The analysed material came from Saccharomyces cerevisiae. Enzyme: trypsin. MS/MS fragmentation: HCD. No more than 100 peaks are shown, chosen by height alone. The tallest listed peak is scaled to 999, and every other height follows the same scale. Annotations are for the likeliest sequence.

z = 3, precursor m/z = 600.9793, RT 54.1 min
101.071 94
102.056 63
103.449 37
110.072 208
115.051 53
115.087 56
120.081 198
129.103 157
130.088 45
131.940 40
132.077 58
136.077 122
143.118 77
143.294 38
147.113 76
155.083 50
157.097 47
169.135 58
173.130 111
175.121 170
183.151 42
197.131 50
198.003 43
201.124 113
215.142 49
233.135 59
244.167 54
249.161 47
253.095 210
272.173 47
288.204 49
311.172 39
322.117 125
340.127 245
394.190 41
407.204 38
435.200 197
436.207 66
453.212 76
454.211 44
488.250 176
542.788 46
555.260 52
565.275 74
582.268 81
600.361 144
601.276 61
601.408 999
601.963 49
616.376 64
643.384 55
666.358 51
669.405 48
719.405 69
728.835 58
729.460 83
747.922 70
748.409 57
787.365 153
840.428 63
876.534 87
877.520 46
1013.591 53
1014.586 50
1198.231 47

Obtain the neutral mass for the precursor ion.
1799.916 Da, found by subtracting 1.00728 from the m/z and multiplying the difference by 3.

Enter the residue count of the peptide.
17 amino acid residues.

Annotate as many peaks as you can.
ion	m/z
imm. Q	101.071
imm. H	110.072
b2	115.051
imm. F	120.081
y1	175.121
y2	288.204
b5-NH3	340.127
b6-NH3	453.212
b6-NH3 iso1	454.211
y5	616.376
y11²⁺	666.358
y6	729.460
y7	876.534
y8	1013.591
y8 iso1	1014.586

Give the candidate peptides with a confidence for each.
1. GGQGGLGNM(ox)HFLTNLIR | 0.99

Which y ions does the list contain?
y1, y2, y5, y6, y7, y8 and y11.

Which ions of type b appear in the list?
b2.